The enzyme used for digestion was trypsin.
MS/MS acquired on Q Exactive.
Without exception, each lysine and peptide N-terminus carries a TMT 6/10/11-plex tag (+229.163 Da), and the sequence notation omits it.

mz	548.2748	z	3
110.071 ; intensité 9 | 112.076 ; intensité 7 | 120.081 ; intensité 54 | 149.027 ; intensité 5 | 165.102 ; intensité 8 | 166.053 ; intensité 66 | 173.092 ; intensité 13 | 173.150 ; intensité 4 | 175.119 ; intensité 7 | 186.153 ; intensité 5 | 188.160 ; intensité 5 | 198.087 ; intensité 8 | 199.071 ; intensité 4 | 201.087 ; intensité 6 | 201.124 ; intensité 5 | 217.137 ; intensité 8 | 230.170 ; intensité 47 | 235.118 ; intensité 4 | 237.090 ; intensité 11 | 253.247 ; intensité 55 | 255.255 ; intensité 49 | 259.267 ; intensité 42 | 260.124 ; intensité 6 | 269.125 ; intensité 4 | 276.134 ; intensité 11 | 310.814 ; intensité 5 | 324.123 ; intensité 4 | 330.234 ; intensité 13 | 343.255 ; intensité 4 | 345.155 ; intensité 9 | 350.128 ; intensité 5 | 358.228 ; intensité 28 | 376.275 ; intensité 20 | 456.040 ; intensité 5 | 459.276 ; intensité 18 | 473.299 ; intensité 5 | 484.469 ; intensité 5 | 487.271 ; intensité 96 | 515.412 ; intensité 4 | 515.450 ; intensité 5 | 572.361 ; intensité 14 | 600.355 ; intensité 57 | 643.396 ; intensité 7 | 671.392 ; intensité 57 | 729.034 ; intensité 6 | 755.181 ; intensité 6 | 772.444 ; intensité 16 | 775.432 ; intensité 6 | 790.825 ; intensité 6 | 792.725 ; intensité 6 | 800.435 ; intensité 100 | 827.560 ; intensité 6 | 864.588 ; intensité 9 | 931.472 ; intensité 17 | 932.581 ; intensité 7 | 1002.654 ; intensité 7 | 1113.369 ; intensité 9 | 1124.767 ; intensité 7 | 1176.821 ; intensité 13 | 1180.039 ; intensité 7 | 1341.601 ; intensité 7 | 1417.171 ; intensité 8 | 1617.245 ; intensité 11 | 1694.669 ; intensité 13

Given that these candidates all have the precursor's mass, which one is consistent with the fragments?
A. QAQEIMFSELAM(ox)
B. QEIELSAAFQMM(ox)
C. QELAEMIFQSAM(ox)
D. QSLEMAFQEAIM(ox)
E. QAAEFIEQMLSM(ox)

Candidate C: QELAEMIFQSAM(ox). Ion matches (b and y): 3 for A, 4 for B, 9 for C, 2 for D and 2 for E.

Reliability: 99%
Peaks accounted for: 120.081 imm. F, 166.053 y1, 173.092 y2-64, 201.087 int. AE, 230.170 tag ion, 237.090 y2, 260.124 y3-64, 276.134 int. FQ, 324.123 y3, 330.234 a1, 358.228 b1, 459.276 a2, 487.271 b2, 572.361 a3, 600.355 b3, 643.396 a4, 671.392 b4, 772.444 a5, 800.435 b5, 931.472 b6